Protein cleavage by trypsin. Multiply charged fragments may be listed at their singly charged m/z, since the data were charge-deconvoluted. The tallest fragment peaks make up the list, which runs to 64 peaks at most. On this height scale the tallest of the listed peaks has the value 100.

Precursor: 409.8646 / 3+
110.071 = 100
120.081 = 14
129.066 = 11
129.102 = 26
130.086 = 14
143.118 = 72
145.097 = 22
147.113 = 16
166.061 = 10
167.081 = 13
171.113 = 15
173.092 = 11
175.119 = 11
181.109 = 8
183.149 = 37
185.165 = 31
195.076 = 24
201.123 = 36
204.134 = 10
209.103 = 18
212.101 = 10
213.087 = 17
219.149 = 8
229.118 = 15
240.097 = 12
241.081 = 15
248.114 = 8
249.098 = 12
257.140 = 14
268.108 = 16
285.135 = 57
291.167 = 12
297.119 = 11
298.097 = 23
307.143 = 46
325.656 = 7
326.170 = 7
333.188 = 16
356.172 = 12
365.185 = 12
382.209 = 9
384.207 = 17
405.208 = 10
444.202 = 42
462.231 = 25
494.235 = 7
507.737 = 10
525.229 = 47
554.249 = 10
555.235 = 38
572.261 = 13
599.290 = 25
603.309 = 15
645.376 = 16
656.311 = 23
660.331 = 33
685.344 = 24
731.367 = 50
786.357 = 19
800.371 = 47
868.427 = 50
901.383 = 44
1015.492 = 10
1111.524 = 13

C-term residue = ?
That is lysine (K).

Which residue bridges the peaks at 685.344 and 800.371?
gap=115.027; residue=aspartate (D); residue mass=115.027

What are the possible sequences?
QEGIDLQHC[Carbamidomethyl]K
Match probability: 99%

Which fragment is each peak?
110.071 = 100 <imm(H)>
120.081 = 14 <?>
129.066 = 11 <?>
129.102 = 26 <y1-H2O>
130.086 = 14 <y1-NH3>
143.118 = 72 <?>
145.097 = 22 <?>
147.113 = 16 <y1>
166.061 = 10 <?>
167.081 = 13 <?>
171.113 = 15 <?>
173.092 = 11 <?>
175.119 = 11 <?>
181.109 = 8 <?>
183.149 = 37 <?>
185.165 = 31 <?>
195.076 = 24 <?>
201.123 = 36 <?>
204.134 = 10 <?>
209.103 = 18 <?>
212.101 = 10 <?>
213.087 = 17 <?>
219.149 = 8 <?>
229.118 = 15 <?>
240.097 = 12 <b2-H2O>
241.081 = 15 <b2-NH3>
248.114 = 8 <?>
249.098 = 12 <?>
257.140 = 14 <?>
268.108 = 16 <?>
285.135 = 57 <?>
291.167 = 12 <?>
297.119 = 11 <b3-H2O>
298.097 = 23 <?>
307.143 = 46 <y2>
325.656 = 7 <?>
326.170 = 7 <?>
333.188 = 16 <?>
356.172 = 12 <?>
365.185 = 12 <?>
382.209 = 9 <?>
384.207 = 17 <?>
405.208 = 10 <?>
444.202 = 42 <y3>
462.231 = 25 <?>
494.235 = 7 <int(DLQH)>
507.737 = 10 <?>
525.229 = 47 <b5-H2O>
554.249 = 10 <y4-H2O>
555.235 = 38 <y4-NH3>
572.261 = 13 <y4>
599.290 = 25 <?>
603.309 = 15 <?>
645.376 = 16 <?>
656.311 = 23 <?>
660.331 = 33 <?>
685.344 = 24 <y5>
731.367 = 50 <?>
786.357 = 19 <?>
800.371 = 47 <y6>
868.427 = 50 <?>
901.383 = 44 <?>
1015.492 = 10 <?>
1111.524 = 13 <?>